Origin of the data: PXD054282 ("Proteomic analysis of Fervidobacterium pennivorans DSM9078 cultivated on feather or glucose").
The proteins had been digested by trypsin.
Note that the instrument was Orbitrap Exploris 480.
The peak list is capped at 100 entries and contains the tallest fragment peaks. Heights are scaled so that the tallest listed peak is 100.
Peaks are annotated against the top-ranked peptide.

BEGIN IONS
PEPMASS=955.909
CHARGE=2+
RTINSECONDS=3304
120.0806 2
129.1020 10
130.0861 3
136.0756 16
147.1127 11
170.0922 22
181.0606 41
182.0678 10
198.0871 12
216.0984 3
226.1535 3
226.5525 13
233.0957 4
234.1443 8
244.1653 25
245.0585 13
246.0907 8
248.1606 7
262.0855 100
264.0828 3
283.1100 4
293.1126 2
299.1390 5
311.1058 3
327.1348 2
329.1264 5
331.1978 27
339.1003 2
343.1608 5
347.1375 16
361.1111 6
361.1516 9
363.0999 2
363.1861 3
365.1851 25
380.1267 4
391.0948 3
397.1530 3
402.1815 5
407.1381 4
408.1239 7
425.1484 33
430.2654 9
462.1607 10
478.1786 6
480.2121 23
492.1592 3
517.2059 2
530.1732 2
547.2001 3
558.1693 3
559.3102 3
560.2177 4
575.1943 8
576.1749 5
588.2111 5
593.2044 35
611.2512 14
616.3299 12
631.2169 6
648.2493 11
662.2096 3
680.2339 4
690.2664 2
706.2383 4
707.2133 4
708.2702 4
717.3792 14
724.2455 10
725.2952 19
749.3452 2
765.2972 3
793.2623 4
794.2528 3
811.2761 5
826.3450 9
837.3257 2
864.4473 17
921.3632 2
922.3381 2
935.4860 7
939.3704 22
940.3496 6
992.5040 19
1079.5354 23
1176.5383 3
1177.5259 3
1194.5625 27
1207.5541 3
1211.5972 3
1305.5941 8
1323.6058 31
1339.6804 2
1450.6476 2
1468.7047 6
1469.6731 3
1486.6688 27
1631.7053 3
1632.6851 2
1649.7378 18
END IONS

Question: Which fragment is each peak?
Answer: {"b2": 262.0855, "b3": 425.1484, "y13": 1323.6058, "y14": 1486.6688, "y12": 1194.5625, "y3": 331.1978, "y2": 244.1653, "y11": 1079.5354, "y10": 992.5040, "y15": 1649.7378, "y8": 864.4473, "Imm-Y": 136.0756, "y7": 717.3792, "b2-NH3": 245.0585, "y6": 616.3299, "b2-CH4SO": 198.0871, "y1": 147.1127, "y1-H2O": 129.1020, "b3-CH4SO": 361.1516, "y4": 430.2654, "y13-H2O": 1305.5941, "y9": 935.4860, "b3-NH3": 408.1239, "internal-YY-CO": 299.1390, "b4": 588.2111, "a4": 560.2177, "b3-H2O": 407.1381, "internal-M[Oxidation]Y-CO": 283.1100, "y1-NH3": 130.0861, "y5": 559.3102, "internal-SGA": 216.0984, "y2-H2O": 226.1535, "a3": 397.1530, "y12-NH3": 1177.5259, "internal-M[Oxidation]Y": 311.1058, "internal-YE": 293.1126, "Imm-F": 120.0806, "internal-YY": 327.1348}

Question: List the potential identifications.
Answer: NM[Oxidation]YYEDSGAFTGEVSPK
Estimated probability: 99%

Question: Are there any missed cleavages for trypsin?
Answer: No site was missed.